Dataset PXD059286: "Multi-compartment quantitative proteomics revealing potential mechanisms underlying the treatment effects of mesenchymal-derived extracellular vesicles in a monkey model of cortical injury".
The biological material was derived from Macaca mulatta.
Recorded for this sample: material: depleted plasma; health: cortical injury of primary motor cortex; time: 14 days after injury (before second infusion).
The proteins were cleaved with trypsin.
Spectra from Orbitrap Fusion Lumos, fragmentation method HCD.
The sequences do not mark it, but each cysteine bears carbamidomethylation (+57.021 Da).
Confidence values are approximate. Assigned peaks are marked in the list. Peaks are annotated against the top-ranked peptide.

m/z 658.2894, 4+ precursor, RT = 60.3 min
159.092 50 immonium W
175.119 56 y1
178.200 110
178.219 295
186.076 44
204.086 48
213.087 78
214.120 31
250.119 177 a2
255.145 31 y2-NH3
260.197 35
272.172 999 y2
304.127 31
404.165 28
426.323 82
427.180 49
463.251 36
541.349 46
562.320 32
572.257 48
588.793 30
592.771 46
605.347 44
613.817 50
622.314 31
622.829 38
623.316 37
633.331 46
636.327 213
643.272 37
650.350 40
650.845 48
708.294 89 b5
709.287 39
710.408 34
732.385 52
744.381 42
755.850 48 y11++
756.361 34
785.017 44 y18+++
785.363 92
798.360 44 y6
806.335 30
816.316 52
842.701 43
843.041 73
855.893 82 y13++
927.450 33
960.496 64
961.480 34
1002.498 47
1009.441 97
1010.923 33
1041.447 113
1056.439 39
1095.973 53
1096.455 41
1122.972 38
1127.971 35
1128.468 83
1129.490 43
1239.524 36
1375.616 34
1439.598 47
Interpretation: NYCRNPDAEIRPWCYTM[Oxidation]DPR
Probability: 0.90
Modified residues: oxidation on M17; Formula: C111H164N34O35S3; Bonds covered: 7 of 19; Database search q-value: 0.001; Neutral mass: 2629.128 Da; Stretches of unproven order: N1-Y2, C3-N5, P6-D7, A8-E9, I10-C14, Y15-D18